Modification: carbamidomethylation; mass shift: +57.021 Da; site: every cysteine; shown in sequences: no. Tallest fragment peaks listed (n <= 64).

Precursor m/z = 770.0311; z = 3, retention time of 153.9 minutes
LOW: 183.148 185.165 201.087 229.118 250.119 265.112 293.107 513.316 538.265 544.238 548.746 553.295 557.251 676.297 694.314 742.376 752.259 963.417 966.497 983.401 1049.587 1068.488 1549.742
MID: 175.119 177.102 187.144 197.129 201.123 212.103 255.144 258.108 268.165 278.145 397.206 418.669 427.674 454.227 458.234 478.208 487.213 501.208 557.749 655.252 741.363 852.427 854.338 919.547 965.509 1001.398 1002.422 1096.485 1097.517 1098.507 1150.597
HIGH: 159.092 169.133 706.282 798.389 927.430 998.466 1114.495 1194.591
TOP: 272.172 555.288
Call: (+42.01)-MHFVHCFLPVAEGWPGEPR [0.80]
Ions assigned:
159.092 → imm(W)
169.133 → int. PV-CO
175.119 → y1
197.129 → int. PV
201.087 → int. AE
255.144 → y2-NH3
258.108 → int. AEG
268.165 → int. PVA
272.172 → y2
278.145 → y5++
293.107 → b2-H2O
397.206 → int. PVAE
418.669 → b6-H2O++
427.674 → b6++
454.227 → int. PVAEG
458.234 → y4
501.208 → b7++
538.265 → y5-NH3
548.746 → b8-H2O++
555.288 → y5
557.251 → b4
557.749 → b8++
676.297 → b5-H2O
694.314 → b5
741.363 → y6
798.389 → y7
854.338 → b6
927.430 → y8
983.401 → b7-H2O
998.466 → y9
1001.398 → b7
1096.485 → b8-H2O
1097.517 → y10
1114.495 → b8
1194.591 → y11

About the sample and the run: Sample origin: Mus musculus. Conditions of this sample: material: whole brain lysate immunoprecipitate; treatment: control IgG IP; extract: gel plug in-gel tryptic digest. The proteins underwent trypsin digestion. The instrument in this experiment was Q Exactive Plus; ions were fragmented by HCD.